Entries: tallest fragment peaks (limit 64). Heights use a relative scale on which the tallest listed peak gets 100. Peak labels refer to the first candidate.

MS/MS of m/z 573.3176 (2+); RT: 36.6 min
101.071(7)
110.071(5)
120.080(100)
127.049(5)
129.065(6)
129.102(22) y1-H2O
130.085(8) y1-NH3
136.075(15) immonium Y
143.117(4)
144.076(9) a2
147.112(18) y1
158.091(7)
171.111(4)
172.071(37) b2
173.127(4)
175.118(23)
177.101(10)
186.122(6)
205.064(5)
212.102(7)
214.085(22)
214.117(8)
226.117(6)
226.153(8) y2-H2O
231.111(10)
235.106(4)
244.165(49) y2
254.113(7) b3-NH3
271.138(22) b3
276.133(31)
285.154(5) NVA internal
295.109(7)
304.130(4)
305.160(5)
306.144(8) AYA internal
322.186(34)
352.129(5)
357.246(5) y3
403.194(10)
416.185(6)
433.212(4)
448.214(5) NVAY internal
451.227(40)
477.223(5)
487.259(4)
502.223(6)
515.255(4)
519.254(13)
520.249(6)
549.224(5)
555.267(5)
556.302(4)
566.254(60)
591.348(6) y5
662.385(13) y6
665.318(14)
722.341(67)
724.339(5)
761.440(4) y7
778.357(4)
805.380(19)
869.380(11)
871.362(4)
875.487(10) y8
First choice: NGVNVAYAIPK
Estimated confidence: near certain, 99%
Could also be: nothing close
PTMs: none
Formula: C52H84N14O15
Theoretical neutral mass: 1144.6241 Da
Precursor error: -3.0 ppm
Intensity explained: 28%
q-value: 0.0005
Observed mass: 1144.621 Da

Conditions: Proteins were cut into peptides with trypsin. The mass spectrometer used for acquisition was Q Exactive HF-X.